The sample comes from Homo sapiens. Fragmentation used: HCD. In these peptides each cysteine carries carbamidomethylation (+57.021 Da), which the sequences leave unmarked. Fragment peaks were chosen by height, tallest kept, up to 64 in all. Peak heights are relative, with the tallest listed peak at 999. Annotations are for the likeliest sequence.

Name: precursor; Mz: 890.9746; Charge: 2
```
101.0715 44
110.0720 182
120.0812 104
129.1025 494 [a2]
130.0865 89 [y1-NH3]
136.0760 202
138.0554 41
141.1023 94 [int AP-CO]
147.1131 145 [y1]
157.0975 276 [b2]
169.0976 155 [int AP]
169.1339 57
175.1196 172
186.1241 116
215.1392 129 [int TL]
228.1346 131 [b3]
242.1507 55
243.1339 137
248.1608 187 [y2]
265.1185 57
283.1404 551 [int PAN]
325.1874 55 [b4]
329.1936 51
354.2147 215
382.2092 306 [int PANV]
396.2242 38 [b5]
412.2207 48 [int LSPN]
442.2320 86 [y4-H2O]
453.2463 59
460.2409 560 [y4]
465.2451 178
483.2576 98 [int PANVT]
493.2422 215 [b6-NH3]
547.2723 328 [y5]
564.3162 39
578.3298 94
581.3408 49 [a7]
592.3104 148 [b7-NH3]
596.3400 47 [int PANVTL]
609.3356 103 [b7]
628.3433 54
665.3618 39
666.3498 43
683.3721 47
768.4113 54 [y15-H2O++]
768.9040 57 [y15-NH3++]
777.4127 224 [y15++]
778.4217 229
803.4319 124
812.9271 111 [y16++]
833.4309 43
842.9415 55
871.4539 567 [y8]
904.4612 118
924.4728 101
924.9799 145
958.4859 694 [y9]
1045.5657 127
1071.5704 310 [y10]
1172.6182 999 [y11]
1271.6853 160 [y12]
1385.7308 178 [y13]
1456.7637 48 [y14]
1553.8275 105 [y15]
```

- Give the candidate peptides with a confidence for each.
  GVAPANVTLSPNLSPDTK
Certainty: very strong, 99%

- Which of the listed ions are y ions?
  y1, y2, y4, y5, y8, y9, y10, y11, y12, y13, y14, y15 and y16.

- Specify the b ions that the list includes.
  b2, b3, b4, b5 and b7.

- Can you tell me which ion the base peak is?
  The annotation at m/z 1172.6182 is y11, which stands for the last 11 residues (TLSPNLSPDTK), charge 1+.

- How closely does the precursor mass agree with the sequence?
  Theoretical m/z 890.9756; mass error -1.1 ppm.